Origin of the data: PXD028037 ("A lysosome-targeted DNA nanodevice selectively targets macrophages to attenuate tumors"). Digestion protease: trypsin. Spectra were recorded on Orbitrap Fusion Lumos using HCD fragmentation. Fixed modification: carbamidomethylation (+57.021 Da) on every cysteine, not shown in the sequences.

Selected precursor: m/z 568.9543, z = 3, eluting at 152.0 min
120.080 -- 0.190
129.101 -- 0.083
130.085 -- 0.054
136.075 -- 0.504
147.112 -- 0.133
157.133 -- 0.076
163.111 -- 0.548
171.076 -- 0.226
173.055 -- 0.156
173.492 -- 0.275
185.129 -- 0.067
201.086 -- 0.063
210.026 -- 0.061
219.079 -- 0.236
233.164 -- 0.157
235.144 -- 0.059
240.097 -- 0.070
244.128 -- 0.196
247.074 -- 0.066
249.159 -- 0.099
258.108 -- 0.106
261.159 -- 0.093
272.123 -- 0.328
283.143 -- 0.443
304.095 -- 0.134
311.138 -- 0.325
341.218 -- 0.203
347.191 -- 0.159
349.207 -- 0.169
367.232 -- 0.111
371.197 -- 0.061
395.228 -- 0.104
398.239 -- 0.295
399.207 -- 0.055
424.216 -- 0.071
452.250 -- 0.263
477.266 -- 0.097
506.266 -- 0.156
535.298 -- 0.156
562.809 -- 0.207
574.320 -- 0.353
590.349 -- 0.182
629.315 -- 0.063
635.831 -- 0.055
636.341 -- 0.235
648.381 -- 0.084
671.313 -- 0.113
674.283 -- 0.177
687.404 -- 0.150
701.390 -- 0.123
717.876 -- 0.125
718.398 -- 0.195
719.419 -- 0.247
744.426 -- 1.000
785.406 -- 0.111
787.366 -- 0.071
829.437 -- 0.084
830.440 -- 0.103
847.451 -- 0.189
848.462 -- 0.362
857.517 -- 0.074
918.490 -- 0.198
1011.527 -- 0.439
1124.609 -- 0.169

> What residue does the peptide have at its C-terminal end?
That is lysine (K).

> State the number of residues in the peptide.
Length: 15 residues.

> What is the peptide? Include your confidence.
1. DMGLQELAEQLQTTK (confident)

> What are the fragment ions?
y1 = 147.11 | y3 = 349.21 | y4 = 477.27 | y5 = 590.35 | y7 = 847.45 | y8 = 918.49 | y12^2+ = 701.39 | b2 = 247.07 | b3 = 304.10 | b6 = 674.28 | b7 = 787.37 | y1-18 = 129.10 | y1-17 = 130.09 | y7-18 = 829.44 | y11-18^2+ = 635.83 | a2 = 219.08
Likely interfering peptide: DGVYFLYEALHGPPK (3+), giving b2 = 173.06 | b3 = 272.12 | y3 = 341.22 | y4 = 398.24 | y5 = 535.30 | y6 = 648.38 | y7 = 719.42 | y8 = 848.46 | y9 = 1011.53 | y10 = 1124.61